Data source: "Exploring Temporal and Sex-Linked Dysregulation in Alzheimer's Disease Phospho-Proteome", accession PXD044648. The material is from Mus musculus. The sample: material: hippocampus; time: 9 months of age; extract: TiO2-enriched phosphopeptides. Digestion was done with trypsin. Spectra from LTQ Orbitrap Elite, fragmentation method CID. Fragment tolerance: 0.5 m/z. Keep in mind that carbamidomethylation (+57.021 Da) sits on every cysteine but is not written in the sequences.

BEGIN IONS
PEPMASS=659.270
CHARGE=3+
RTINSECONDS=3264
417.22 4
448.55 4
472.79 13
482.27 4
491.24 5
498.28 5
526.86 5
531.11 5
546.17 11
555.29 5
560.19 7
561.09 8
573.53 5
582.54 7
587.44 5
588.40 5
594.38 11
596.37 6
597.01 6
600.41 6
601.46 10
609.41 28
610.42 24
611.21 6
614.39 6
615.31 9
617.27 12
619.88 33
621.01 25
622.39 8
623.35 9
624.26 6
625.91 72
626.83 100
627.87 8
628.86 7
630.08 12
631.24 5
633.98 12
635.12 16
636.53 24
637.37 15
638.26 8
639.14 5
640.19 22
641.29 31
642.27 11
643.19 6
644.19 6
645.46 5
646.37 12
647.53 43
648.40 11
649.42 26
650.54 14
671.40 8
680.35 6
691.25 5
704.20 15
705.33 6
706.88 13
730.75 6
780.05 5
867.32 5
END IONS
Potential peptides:
#1 QAS(ph)EQNWANYSAEQNR, probability 0.98
PTMs: phosphorylation on S3; Molecular formula: C78H115N26O33P; Explained intensity: 26%; From protein: Gap junction alpha-1 protein (Gja1, P23242); Taxon: Mus musculus; Precursor neutral mass: 1974.788 Da
Fragment annotation:
626.83 prec-H3PO4(3+)
619.88 y10(2+)
640.19 b6-H3PO4
704.20 y6
706.88 b12-H2O(2+)
617.27 y5
546.17 y4
705.33 y6 13C
867.32 y7
417.22 y3